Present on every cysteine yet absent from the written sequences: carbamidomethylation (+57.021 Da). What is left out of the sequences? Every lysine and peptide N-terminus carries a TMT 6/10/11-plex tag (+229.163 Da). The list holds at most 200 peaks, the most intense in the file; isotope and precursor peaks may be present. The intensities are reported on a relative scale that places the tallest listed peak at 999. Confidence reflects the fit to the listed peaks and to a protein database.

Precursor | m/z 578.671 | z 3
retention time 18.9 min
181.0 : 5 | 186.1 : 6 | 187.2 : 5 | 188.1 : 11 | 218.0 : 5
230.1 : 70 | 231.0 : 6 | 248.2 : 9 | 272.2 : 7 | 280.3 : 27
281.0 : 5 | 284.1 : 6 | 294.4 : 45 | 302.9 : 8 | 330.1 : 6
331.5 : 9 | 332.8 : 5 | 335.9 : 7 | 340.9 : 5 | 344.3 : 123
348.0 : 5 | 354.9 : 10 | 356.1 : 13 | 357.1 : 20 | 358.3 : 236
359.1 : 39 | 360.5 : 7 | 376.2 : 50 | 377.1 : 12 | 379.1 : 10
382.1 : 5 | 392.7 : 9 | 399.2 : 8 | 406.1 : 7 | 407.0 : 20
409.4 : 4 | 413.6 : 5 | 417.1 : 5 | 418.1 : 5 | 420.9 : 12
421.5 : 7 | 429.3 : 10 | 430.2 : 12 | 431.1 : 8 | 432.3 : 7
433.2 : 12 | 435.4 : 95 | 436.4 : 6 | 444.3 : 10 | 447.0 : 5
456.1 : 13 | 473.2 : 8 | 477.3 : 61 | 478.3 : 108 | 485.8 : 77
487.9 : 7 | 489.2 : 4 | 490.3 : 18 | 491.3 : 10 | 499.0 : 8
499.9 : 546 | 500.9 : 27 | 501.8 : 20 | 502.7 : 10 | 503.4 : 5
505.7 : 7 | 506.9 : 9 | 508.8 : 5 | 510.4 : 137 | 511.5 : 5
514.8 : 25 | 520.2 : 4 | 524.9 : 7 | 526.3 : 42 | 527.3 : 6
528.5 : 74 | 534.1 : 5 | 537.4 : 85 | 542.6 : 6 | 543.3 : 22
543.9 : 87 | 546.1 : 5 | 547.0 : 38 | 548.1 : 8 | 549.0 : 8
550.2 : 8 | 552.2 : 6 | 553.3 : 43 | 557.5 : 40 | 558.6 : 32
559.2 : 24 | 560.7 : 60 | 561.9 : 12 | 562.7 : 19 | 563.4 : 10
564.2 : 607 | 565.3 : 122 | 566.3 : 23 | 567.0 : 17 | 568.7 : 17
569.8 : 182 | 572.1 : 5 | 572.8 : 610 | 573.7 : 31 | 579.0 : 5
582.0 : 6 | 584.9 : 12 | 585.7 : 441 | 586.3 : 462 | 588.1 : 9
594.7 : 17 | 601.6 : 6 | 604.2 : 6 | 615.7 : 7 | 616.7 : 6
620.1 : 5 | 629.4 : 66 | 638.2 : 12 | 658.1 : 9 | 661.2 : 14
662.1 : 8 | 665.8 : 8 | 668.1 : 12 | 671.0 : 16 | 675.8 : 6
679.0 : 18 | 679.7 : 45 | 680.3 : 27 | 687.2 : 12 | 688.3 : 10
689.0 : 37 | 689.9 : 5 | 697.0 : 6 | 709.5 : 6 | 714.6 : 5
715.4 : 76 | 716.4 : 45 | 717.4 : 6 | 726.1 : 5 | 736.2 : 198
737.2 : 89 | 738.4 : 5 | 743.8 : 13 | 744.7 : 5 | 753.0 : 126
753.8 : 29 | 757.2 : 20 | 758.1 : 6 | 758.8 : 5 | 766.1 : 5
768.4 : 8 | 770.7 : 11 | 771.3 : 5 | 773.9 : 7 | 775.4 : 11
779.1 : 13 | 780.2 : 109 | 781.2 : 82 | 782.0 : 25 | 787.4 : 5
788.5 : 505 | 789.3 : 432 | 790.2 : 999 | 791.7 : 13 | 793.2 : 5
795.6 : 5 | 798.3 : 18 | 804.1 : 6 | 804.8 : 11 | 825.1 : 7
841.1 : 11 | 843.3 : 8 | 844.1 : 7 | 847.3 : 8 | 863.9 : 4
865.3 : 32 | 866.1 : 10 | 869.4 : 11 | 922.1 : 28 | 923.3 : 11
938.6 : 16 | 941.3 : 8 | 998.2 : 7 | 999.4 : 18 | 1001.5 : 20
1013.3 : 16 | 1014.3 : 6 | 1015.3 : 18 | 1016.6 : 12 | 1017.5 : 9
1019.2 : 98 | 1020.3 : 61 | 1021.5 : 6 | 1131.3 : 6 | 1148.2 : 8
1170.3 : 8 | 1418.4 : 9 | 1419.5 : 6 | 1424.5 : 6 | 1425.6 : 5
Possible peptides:
1. KQPGEGN[Deamidated]STK (probable)
Chemical formula: C66[13C]12H131N16[15N]3O24
Matched intensity: 41%
Bonds covered: 8 of 9
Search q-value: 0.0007
From protein: A-kinase anchor protein 7 isoform alpha (Akap7, O55074)
Protein's organism: Mus musculus
Precursor neutral mass: 1732.991 Da
Order not fixed by the main ion series: G6-N7
Explained peaks: y1 (376.2) | y2 (477.3) | y3 (564.2) | y5 (736.2) | y6 (865.3) | y7 (922.1) | y8 (1019.2) | y8++ (510.4) | b1++ (294.4) | b2 (715.4) | b2++ (358.3) | b4++ (435.4) | b5++ (499.9) | b7++ (585.7) | b8++ (629.4) | b9++ (679.7) | a1 (559.2) | precursor-H2O+++ (572.8) | y1 isotope (377.1) | y3 isotope (565.3) | b2 isotope (716.4) | y5 isotope (737.2) | y7 isotope (923.3) | y8 isotope (1020.3)

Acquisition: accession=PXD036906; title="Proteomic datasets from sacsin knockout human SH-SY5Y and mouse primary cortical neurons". Species of origin: Mus musculus. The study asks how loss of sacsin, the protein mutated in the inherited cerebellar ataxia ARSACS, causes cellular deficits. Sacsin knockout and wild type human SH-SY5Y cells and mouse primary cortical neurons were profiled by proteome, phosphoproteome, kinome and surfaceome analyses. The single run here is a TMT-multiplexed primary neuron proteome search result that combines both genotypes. The proteins had been digested by trypsin. Fragmented using CID. Fragment m/z values are accurate only to about 0.5.